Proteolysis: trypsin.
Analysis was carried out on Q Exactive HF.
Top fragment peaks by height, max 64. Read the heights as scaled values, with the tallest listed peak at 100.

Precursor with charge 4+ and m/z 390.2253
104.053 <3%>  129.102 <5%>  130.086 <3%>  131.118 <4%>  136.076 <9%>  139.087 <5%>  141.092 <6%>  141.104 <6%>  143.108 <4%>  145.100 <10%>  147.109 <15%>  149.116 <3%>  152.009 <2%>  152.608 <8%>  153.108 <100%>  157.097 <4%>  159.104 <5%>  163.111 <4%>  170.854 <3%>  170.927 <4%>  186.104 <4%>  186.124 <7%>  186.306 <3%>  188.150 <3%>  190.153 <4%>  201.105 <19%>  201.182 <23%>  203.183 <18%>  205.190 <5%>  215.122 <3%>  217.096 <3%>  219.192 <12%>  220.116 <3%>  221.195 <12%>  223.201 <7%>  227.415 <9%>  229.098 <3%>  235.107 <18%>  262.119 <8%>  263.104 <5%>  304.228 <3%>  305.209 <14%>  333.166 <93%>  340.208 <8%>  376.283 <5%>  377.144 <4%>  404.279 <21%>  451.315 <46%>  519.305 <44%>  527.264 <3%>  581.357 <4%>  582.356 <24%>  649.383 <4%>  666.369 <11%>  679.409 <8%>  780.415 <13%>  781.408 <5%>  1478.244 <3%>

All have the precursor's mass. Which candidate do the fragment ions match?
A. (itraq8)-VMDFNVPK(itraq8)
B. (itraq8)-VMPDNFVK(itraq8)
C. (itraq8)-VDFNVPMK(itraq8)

(itraq8)-VDFNVPMK(itraq8), option C. Counting the matched b and y ions gives 2 for A, 2 for B and 8 for C.

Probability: 99%
Peaks accounted for: 451.32 = y1, 519.31 = b2, 582.36 = y2, 404.28 = b1, 305.21 = whole tag, 780.42 = b4, 666.37 = b3, 340.21 = y3^2, 679.41 = y3, 376.28 = a1, 377.14 = DFN internal, 104.05 = Imm-M